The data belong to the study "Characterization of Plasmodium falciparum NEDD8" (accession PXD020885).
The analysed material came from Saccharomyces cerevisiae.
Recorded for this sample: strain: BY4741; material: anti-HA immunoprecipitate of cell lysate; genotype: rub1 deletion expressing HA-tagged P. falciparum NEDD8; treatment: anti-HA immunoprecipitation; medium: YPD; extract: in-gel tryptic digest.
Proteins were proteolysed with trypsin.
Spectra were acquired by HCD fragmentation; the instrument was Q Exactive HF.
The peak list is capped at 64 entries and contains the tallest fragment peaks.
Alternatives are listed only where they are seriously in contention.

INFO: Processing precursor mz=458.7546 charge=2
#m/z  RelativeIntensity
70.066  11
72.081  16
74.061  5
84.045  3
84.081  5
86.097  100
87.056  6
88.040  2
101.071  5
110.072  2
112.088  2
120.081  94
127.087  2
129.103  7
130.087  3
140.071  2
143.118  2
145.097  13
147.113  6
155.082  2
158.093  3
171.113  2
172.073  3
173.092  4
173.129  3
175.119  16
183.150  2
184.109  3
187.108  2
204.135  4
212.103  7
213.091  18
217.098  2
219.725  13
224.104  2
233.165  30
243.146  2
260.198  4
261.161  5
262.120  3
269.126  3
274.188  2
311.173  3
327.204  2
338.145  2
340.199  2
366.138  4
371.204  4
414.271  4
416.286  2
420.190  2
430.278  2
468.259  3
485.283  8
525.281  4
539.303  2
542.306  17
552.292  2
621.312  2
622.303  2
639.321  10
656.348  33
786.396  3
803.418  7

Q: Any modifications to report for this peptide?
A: No reportable modification.

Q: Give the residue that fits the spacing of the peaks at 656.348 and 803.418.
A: They sit 147.070 apart, and that matches phenylalanine (F) (residue mass 147.068).

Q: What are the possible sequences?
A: {"LFNGPNVR": "99%"}

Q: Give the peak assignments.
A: imm(P) 70.066, imm(V) 72.081, imm(L/I) 86.097, imm(N) 87.056, imm(R-NH3) 112.088, imm(F) 120.081, internal GP-CO 127.087, internal GP 155.082, y1-NH3+ 158.093, internal NG 172.073, y1+ 175.119, internal PN-CO 184.109, internal PN 212.103, a2+ 233.165, y4++ 243.146, b2+ 261.161, internal FN 262.120, internal NGP 269.126, y2+ 274.188, internal PNV 311.173, y3-NH3+ 371.204, y4-NH3+ 468.259, y4+ 485.283, y5-NH3+ 525.281, y5+ 542.306, y6-NH3+ 639.321, y6+ 656.348, y7-NH3+ 786.396, y7+ 803.418